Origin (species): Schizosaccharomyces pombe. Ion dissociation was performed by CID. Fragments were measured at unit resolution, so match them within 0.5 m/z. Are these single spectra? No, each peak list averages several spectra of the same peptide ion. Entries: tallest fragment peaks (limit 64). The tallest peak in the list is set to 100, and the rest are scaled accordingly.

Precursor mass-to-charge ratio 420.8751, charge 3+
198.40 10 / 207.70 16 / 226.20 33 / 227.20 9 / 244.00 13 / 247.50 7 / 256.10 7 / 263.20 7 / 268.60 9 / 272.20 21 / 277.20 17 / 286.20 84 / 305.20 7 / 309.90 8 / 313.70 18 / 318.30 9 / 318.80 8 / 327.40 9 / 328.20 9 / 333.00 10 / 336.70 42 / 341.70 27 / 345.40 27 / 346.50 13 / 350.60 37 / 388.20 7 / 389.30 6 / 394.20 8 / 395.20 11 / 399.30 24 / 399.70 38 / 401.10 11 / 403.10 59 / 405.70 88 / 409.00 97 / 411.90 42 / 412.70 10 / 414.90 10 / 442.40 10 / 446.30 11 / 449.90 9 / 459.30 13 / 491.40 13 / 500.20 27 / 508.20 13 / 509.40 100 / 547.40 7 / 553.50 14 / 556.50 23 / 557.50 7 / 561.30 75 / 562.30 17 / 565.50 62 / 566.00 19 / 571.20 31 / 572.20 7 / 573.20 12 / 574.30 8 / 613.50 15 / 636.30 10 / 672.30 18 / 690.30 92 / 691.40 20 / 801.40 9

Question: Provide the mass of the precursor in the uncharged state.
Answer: 1259.603 Da, calculated as (m/z − 1.00728) × 3.

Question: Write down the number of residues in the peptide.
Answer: The peptide is 10 residues long.

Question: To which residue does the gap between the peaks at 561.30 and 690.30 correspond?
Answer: The gap amounts to 129.00; the matching residue is glutamate (E) at residue mass 129.04.

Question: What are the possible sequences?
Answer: DKTPEEDKWL
Certainty: firm, 99%
Competing matches: none found

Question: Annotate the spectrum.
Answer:
mz,ion
244.00,b2
286.20,b5++
318.30,y2
350.60,b6++
399.30,b7-H2O++
442.40,b4
446.30,y3
509.40,y8++
561.30,y4
562.30,y4 13C
565.50,b9++
571.20,b5
572.20,b5 13C
573.20,y9++
690.30,y5
691.40,y5 13C

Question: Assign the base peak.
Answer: That's y8++ at m/z 509.40, in other words the last 8 residues (TPEEDKWL), charge 2+.

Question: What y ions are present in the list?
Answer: y2, y3, y4, y5, y8 and y9.